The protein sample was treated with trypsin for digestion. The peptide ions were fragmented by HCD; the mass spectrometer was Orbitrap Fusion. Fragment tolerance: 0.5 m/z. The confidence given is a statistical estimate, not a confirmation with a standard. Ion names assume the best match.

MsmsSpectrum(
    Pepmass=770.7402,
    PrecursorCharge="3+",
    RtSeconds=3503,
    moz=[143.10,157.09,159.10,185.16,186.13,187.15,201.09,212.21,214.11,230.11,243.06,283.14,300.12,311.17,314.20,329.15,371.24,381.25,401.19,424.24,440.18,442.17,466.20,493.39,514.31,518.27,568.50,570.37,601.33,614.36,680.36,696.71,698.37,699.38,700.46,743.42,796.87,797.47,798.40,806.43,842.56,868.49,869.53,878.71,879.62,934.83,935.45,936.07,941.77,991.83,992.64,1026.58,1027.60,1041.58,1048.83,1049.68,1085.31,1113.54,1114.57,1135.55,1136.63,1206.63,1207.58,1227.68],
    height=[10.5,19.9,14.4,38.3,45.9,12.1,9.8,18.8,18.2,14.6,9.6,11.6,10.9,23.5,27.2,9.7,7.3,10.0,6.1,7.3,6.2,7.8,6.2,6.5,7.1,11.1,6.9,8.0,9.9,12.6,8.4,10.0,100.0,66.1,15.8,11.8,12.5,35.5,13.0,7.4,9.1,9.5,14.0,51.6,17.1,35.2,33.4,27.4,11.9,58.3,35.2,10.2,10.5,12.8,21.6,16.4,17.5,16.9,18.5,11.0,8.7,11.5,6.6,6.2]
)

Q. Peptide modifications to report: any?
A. Nope.

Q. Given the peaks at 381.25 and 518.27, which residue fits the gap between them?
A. For a gap of 137.02, the match is histidine (H), with residue mass 137.06.

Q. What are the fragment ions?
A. 143.10 b_2 | 159.10 imm W | 212.21 b_3-H2O | 230.11 b_3 | 311.17 b_4-H2O | 329.15 b_4 | 381.25 y_3 | 424.24 b_5-H2O | 442.17 b_5 | 518.27 y_4 | 568.50 y_9 2+ | 696.71 y_11 2+ | 698.37 b_13-H2O 2+ | 796.87 y_13 2+ | 869.53 y_14-H2O 2+ | 878.71 y_14 2+ | 934.83 y_15 2+ | 991.83 y_16 2+ | 1135.55 y_9 | 1136.63 y_9 iso1 | 1206.63 y_10 | 1207.58 y_10 iso1

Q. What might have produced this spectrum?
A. AASVLLYSLWAHTELHHAYK
Estimated probability: 99%

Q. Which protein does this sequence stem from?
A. Plakophilin-2 (Pkp2, Q9CQ73), residues 753 to 772.